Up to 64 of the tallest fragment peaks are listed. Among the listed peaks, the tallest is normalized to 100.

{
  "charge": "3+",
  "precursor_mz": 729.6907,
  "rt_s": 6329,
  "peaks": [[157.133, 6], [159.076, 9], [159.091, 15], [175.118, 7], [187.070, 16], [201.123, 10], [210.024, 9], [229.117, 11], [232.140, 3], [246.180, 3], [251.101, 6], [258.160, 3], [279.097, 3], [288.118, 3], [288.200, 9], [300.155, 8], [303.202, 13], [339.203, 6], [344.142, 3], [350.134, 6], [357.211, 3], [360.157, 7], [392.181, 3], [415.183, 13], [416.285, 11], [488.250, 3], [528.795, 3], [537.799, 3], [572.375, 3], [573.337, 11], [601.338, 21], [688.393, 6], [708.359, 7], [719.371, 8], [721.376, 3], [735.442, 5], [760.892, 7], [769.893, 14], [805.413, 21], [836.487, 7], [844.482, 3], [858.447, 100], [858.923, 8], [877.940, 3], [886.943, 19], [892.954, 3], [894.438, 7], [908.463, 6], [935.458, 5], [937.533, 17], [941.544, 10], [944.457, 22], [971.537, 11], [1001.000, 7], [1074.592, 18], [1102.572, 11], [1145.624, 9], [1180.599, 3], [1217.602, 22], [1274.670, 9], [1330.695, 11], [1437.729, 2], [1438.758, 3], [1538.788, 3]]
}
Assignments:
y(2) +VK 246.180
y(3) +G 303.202
y(4) +I 416.285
y(6) +GV 572.375
y(7) +Y 735.442
y(8) +T 836.487
y(9) +T 937.533
y(10) +H 1074.592
y(10)(2+) 537.799
y(11) +A 1145.624
y(12) +E 1274.670
y(13) +Y 1437.729
y(13)(2+) 719.371
y(14) +T 1538.788
y(14)(2+) 769.893
y(15)(2+) +A 805.413
y(16)(2+) +Y 886.943
y(17)(2+) +D 944.457
y(18)(2+) +I 1001.000
b(2) +AD 187.070
b(3) +I 300.155
b(4) +D 415.183
y(10)-H2O(2+) 528.795
y(14)-H2O(2+) 760.892
y(16)-H2O(2+) 877.940
y(17)-H2O(2+) 935.458
a(2) 159.076
internal-DI-CO 201.123
internal-DI 229.117
internal-DY-CO 251.101
internal-DY 279.097
internal-DID 344.142
internal-DYA 350.134
internal-IDY 392.181
Likeliest peptide: ADIDYATYEAHTTYGVIGVK
Est. probability: 0.99
Elemental formula: C99H147N23O33
Calculated monoisotopic mass: 2186.0532 Da
Precursor mass error: -1.3 ppm
Share of listed intensity explained: 49%
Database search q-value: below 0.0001
From protein: Small ribosomal subunit protein uS3 (rpsC, Q9HWE1)
Species: Pseudomonas aeruginosa
Precursor neutral mass: 2186.050 Da
Stretches of unproven order: A1-D2, G15-V16, V19-K20

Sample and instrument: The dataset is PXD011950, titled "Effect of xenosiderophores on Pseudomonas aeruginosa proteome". The origin of the sample is Pseudomonas aeruginosa PAO1. The study asks how Pseudomonas aeruginosa changes its proteome when it senses siderophores made by other microbes (xenosiderophores). PAO1 was grown under iron starvation with or without different xenosiderophores, and cell lysates were analysed by shotgun proteomics in biological triplicates. Sample conditions: strain: PAO1; material: cell lysate; medium: iron-starvation medium. The peptides come from proteins digested with trypsin. Acquired on Q Exactive.